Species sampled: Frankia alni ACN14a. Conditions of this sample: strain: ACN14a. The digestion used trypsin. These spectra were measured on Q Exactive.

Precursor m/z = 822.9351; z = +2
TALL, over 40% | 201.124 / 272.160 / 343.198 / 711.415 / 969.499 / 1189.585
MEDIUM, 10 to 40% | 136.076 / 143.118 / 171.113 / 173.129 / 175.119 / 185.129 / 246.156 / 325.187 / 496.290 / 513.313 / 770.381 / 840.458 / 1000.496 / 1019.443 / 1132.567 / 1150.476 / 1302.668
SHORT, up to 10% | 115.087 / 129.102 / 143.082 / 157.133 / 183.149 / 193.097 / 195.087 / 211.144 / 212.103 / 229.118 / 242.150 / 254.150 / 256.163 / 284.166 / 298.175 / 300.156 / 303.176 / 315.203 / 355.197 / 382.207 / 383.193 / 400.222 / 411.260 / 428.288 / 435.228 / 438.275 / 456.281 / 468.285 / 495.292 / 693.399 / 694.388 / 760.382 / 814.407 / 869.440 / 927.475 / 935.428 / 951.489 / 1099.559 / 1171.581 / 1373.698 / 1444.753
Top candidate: SLAALGYEEPTPIQR
ID confidence: high
Error: +2.3 ppm
Explained intensity: 77%
Bond coverage: 10 of 14
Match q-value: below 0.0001
Precursor neutral mass: 1643.856 Da
Residues whose order the peaks leave open: S1-L2, G6-Y7, P10-T11, P12-I13
Ion assignments: 115.087 -> internal AA-CO, 136.076 -> imm. Y, 143.082 -> internal AA, 143.118 -> internal LG-CO, 157.133 -> internal LA-CO, 171.113 -> internal LG, 173.129 -> a2, 175.119 -> y1, 183.149 -> internal PI-CO, 185.129 -> internal LA, 201.124 -> b2, 211.144 -> internal PI, 242.150 -> internal IQ, 254.150 -> b3-H2O, 256.163 -> internal LAA, 272.160 -> b3, 303.176 -> y2, 315.203 -> a4, 325.187 -> b4-H2O, 343.198 -> b4, 428.288 -> a5, 438.275 -> b5-H2O, 456.281 -> b5, 495.292 -> b6-H2O, 496.290 -> y4-NH3, 513.313 -> y4, 693.399 -> y6-H2O, 694.388 -> y6-NH3, 711.415 -> y6, 840.458 -> y7, 951.489 -> y8-H2O, 969.499 -> y8, 1171.581 -> y10-H2O, 1189.585 -> y10, 1302.668 -> y11, 1373.698 -> y12, 1444.753 -> y13